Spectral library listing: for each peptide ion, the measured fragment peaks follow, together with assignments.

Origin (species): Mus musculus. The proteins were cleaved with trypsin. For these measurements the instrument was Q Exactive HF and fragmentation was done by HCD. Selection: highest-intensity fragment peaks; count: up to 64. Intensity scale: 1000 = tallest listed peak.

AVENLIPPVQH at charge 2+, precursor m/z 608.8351
101.072(31) imm Q,110.072(47) imm H,115.087(44),
120.081(70),129.103(82),130.086(45),
136.076(39),143.081(37),143.118(151) a2,
147.113(76),156.077(44) y1,171.113(144) b2,
185.129(32),216.538(132),216.564(82),
228.134(53) int(NL),244.093(77) int(EN),257.161(43),
258.146(38),266.125(36) y2-H2O,267.107(58) y2-NH3,
272.157(99) a3,275.172(32),282.144(32) b3-H2O,
284.136(36) y2,286.155(31),294.181(41) int(PPV),
300.157(48) b3,301.304(32),310.177(35),
311.177(43),325.188(40) int(PVQ),328.699(138),
339.167(45) int(ENL-H2O),342.696(46),346.210(48),
357.176(105) int(ENL),364.219(36),378.216(38),
414.199(48) b4,422.240(120) int(PPVQ),428.214(32),
440.251(139),459.292(45),480.259(89) y4,
482.261(68),499.287(67) a5,510.255(55) b5-NH3,
527.281(123) b5,543.305(34),571.301(105),
574.318(37),577.309(1000) y5,595.342(34),
684.386(74),690.393(111) y6,691.407(42),
716.368(32),755.425(69),768.414(61),
804.429(30),826.448(31),845.408(36),
916.446(45)
Conf.: near certain

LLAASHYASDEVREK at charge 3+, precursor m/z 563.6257
104.053(193),110.072(207) imm H,114.055(169),
120.081(440),125.071(151),129.103(347) y1-H2O,
130.086(159) y1-NH3,136.076(109) imm Y,147.113(396) y1,
153.066(183),199.181(791) a2,213.086(117),
217.134(146),217.910(296),225.098(94),
226.156(140),227.176(246) b2,244.166(908),
254.113(371),266.115(71),282.109(205),
301.338(69),339.130(82),339.179(80),
367.171(133) int(AASH),375.207(89),410.171(74),
456.288(172),491.211(1000),498.222(138),
506.731(99),507.232(310),514.777(68),
525.266(88),530.234(103),531.325(91) y4,
554.747(223),603.292(81),617.297(178) y10^2,
621.234(105),638.246(150),640.287(76),
660.366(97) y5,660.811(144) y11^2,675.330(73),
696.332(169) y12^2,714.329(67),723.348(85),
731.352(317),731.849(872) y13^2,732.351(925) y13^2 isotope,
734.286(65),752.292(70),769.331(170),
770.301(66),775.400(79) y6,788.392(221) y14^2,
843.371(106),862.426(157) y7,884.363(417),
933.464(326) y8,981.417(268),996.430(97),
1096.526(309) y9
Conf.: near certain

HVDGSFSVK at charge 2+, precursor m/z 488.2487
101.072(173),102.055(96),110.072(672) imm H,
120.081(144) imm F,129.102(1000) y1-H2O,130.066(285),
130.086(527) y1-NH3,136.076(257),147.113(532) y1,
159.092(81),209.140(438) a2,216.664(95),
216.690(606),237.134(241) b2,240.134(144),
246.182(95) y2,258.146(77),301.309(124),
301.351(74),387.722(73),434.214(66),
438.249(120),452.243(180),477.251(60),
482.926(63),483.255(195),509.269(64),
522.274(141),531.283(187),535.267(60),
542.789(69),545.283(221),559.798(67),
572.345(68),572.805(67),573.341(104),
573.798(362),581.810(515),586.802(453),
595.315(100),595.807(360),604.321(332),
623.827(95),624.326(119) y6,632.319(128),
634.330(69),637.828(75),642.842(104),
645.838(355),646.331(343),650.840(77),
651.329(59),659.837(474),660.327(267),
668.347(139),668.841(241),672.314(63),
689.328(66),712.303(116) b7-H2O,730.318(121) b7,
732.369(73),739.367(280) y7,838.429(194) y8,
886.448(63)
Conf.: near certain

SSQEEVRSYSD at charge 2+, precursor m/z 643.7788
101.071(712) imm Q,102.055(155) imm E,110.072(158),
129.103(511),130.087(117),134.045(201) y1,
136.076(160) imm Y,142.123(292),145.098(206),
147.077(207) a2,147.113(363),157.061(153) b2-H2O,
173.093(271),187.144(872),197.129(542),
199.109(192),210.702(120),215.139(582),
217.926(237),217.957(642),217.980(909),
218.003(355),221.078(399) y2,227.104(183),
234.697(130),268.166(353),285.122(189) b3-H2O,
301.303(286),301.346(284),327.311(153),
370.127(134),427.479(126),457.225(141),
491.735(124),500.740(359),536.257(415),
547.741(390) y9-H2O^2,586.780(1000),591.771(154),
592.309(258),615.331(238),627.275(449) y5,
634.315(122),720.371(140),726.340(396) y6,
826.398(273),855.373(600) y7,856.388(209),
875.398(187),903.421(208) b8,913.430(424),
925.398(220),931.404(169),943.400(201),
966.400(134) y8-H2O,984.427(802) y8,1000.470(612),
1066.476(175) b9,1071.505(967),1095.458(191) y9-NH3,
1112.490(184) y9,1140.538(155),1172.551(513),
1210.059(145)
Conf.: near certain

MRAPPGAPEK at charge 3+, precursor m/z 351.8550
102.056(223) imm E,104.053(137) imm M,110.072(246),
113.071(237),116.071(135),120.081(521),
129.102(361) y1-H2O,130.087(229) y1-NH3,131.081(256),
136.076(1000),141.066(219),143.118(310),
147.113(407) y1,158.092(110),159.076(504),
166.086(375),173.129(203),175.119(417),
187.072(390),187.108(131) y3^2,201.124(135),
203.121(930),205.916(95),214.626(188),
217.019(695),217.045(244),221.096(151),
227.103(176),228.622(102) b4^2,231.115(274),
255.970(168),258.145(153) y2-H2O,267.110(96),
283.144(214),286.151(217),288.150(183) b2,
295.143(130),301.331(307),304.161(675),
359.186(692) b3,364.203(94),369.740(143),
373.208(585) y3,383.729(211),392.235(135),
392.734(243),407.748(258),417.246(128),
419.222(181),419.719(276),428.226(514),
428.725(579),471.796(469),479.254(134),
483.243(125),483.751(163),484.250(309),
490.262(118),492.754(169),501.260(148) y5,
503.295(237),585.298(198),598.316(151) y6,
610.315(235) b6
Conf.: near certain

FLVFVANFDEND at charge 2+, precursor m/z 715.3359
102.055(135) imm E,120.081(563) imm F,134.045(114) y1,
147.113(72),156.077(53),186.087(155) int(AN),
189.050(87),199.180(131),201.123(55),
213.160(47) int(LV),214.034(93),215.139(48),
216.221(133),216.248(200),217.080(108) int(DE-CO),
219.149(149) int(VF-CO),226.082(89) int(EN-H2O),231.061(238) y2-NH3,
233.165(607) a2,234.124(84) int(NF-CO),244.092(55) int(EN),
245.075(176) int(DE),247.144(300) int(VF),248.088(335) y2,
261.160(1000) b2,262.117(118) int(NF),263.102(141) int(FD),
301.332(101),315.207(116),318.183(71) int(FVA),
324.082(169),333.155(78) int(ANF),342.093(102),
346.213(127) int(VFV),359.120(102) y3-H2O,360.109(78),
360.228(581) b3,377.143(105) int(NFD),392.143(84) int(FDE),
394.213(150),408.227(50),414.276(62),
431.153(69),431.266(56),432.224(71) int(FVAN),
448.184(96) int(ANFD),457.118(76),459.295(70) int(LVFV),
475.130(90) y4-NH3,479.306(118),493.279(52),
506.186(76) int(NFDE),507.295(238) b4,547.249(71),
561.344(50),562.263(51),577.223(47),
578.346(79),579.299(51),606.364(80) b5,
622.197(85) y5-NH3,677.399(63) b6,702.401(52),
1204.560(106)
Conf.: near certain